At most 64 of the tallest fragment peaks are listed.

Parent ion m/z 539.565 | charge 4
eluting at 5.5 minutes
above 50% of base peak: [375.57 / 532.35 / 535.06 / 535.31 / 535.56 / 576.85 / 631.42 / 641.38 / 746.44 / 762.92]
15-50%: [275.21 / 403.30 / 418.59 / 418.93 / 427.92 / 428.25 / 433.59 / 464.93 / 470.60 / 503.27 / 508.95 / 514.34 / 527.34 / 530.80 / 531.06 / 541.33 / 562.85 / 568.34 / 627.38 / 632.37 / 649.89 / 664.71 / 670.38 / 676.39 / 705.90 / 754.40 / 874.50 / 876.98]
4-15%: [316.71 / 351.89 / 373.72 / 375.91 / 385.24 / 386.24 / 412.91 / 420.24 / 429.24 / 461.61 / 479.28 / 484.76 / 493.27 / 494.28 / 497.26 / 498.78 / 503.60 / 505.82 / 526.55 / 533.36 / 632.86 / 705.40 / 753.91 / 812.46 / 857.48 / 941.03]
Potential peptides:
1) GIRAKRAKEAAEQDVEKKK | 99%
Mods: none | Monoisotopic mass: 2154.2233 Da | Share of listed intensity explained: 66% | Bonds covered: 10 of 18 | Organism: Mus musculus | Order taken from the database: G1-E9
Fragment assignments: 275.21 = y2; 373.72 = y6^2; 386.24 = internal EKK; 403.30 = y3; 427.92 = b12^3; 428.25 = b12^3 M+1; 429.24 = y7-17^2; 470.60 = b13^3; 493.27 = y8-18^2; 505.82 = b9^2; 508.95 = b14^3; 514.34 = y4-18; 532.35 = y4; 535.06 = p-18^4; 535.31 = p-17^4; 535.56 = p-17^4 M+1; 541.33 = b10^2; 568.34 = b11-17^2; 576.85 = b11^2; 631.42 = y5; 632.37 = b12-18^2; 632.86 = b12-17^2; 641.38 = b12^2; 670.38 = b18^3; 705.40 = b13^2; 746.44 = y6; 753.91 = b14-18^2; 754.40 = b14-17^2; 762.92 = b14^2; 812.46 = b15^2; 857.48 = y7-17; 874.50 = y7; 876.98 = b16^2; 941.03 = b17^2

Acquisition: Species sampled: Mus musculus. Recorded for this sample: material: pancreas; extract: endogenous peptide extract. The peptides were not produced by a protease digestion step. For these measurements the instrument was timsTOF HT.